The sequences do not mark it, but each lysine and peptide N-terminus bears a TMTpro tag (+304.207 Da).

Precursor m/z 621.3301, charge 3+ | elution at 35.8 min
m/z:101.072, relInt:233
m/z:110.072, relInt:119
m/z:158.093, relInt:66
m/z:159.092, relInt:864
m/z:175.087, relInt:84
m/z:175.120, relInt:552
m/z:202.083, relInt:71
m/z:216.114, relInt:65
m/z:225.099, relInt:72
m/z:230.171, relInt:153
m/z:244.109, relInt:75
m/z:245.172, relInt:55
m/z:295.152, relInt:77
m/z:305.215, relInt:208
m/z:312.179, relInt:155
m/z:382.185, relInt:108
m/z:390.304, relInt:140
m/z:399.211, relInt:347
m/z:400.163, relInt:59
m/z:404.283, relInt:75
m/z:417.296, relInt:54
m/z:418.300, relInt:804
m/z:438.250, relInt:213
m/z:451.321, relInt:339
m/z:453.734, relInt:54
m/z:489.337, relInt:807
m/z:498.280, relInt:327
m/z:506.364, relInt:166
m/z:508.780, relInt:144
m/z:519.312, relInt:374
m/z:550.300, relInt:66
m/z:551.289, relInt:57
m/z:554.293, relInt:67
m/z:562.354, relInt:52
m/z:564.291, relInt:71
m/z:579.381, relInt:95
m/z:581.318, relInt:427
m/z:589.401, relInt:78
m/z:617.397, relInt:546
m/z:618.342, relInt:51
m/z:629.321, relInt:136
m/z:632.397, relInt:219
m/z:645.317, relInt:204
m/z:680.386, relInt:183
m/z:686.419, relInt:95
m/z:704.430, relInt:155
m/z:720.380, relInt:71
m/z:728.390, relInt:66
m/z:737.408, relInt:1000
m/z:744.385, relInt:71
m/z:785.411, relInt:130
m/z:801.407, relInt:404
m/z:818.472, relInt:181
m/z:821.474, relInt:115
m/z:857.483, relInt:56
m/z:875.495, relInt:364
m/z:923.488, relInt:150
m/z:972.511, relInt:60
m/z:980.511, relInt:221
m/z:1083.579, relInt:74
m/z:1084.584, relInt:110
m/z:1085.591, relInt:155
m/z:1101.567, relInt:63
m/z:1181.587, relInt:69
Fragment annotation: 175.12: y1 +R; 312.18: y2 +H; 399.21: y3 +S; 498.28: y4 +V; 645.32: y5 +M[Oxidation]; 744.39: y6 +V; 801.41: y7 +G; 418.30: b1 +L; 489.34: b2 +A; 617.40: b3 +Q; 704.43: b4 +S; 818.47: b5 +N; 875.50: b6 +G; 158.09: y1-17; 295.15: y2-17; 382.19: y3-17; 581.32: y5-64; 680.39: y6-64; 737.41: y7-64; 923.49: y8-64; 980.51: y9-64; 1181.59: y11-64; 686.42: b4-18; 857.48: b6-18; 1101.57: b8-17; 390.30: a1; 589.40: a3; 202.08: internal SN; 216.11: internal GW-28; 225.10: internal SH; 244.11: internal GW; 101.07: imm. Q; 110.07: imm. H; 159.09: imm. W; 305.22: cleaved tag
Peptide call: LAQSNGWGVM[Oxidation]VSHR (0.99)
Mods: oxidation on M10
Formula: C74[13C]7H129N23[15N]2O23S
Theoretical neutral mass: 1860.9589 Da
Share of listed intensity explained: 74%
Stretches of unproven order: none

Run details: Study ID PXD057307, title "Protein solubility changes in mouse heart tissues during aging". Species of origin: Mus musculus. The peptides result from digestion with trypsin. Spectra from Q Exactive HF, fragmentation method HCD.